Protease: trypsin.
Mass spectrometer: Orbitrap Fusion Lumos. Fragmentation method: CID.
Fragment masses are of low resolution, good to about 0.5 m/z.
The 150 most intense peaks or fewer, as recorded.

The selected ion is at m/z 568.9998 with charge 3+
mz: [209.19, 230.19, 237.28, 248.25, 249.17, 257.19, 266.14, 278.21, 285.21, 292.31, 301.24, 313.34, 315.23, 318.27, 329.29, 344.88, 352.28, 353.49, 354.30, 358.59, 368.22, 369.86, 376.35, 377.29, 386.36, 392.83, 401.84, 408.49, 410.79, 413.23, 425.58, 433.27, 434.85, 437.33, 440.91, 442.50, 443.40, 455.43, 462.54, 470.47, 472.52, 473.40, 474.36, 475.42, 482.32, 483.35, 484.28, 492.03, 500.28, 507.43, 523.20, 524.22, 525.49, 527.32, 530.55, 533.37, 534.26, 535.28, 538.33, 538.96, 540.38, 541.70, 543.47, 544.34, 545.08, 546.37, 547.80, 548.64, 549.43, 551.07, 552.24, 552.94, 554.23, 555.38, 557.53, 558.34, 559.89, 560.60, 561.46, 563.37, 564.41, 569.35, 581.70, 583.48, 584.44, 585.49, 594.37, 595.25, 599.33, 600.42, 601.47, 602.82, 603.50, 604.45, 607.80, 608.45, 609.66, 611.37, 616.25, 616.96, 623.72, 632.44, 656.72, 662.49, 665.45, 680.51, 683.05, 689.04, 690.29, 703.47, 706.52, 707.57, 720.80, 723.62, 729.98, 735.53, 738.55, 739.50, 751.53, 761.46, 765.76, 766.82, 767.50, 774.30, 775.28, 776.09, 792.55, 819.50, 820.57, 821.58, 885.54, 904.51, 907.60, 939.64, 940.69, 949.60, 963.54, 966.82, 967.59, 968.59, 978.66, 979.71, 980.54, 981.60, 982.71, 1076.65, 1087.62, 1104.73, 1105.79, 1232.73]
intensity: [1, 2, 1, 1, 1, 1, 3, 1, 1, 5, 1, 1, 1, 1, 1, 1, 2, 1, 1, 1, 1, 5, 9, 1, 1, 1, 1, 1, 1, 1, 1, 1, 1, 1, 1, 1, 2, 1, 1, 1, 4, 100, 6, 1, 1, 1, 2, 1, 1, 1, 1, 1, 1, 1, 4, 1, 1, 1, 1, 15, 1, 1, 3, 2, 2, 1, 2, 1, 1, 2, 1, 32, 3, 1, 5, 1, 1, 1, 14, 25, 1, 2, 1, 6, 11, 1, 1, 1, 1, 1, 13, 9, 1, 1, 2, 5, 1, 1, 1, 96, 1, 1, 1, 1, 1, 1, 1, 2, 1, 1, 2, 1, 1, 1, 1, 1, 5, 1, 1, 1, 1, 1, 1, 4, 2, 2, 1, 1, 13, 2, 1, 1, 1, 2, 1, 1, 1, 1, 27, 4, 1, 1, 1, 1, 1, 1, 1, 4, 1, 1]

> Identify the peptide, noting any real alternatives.
[TMT6plex]-VLTYNFHQPK[TMT6plex]
Match probability: 0.99

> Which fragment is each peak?
376.35,y1
473.40,y2
601.47,y3
738.55,y4
369.86,y4^2
689.04,y9^2
543.47,b3
706.52,b4
820.57,b5
967.59,b6
484.28,b6^2
1104.73,b7
552.94,b7^2
616.96,b8^2
583.48,y3-H2O
584.44,y3-NH3
563.37,precursor-H2O^3
377.29,y1 13C
474.36,y2 13C
585.49,y3-NH3 13C
707.57,b4 13C
739.50,y4 13C
821.58,b5 13C
968.59,b6 13C
1105.79,b7 13C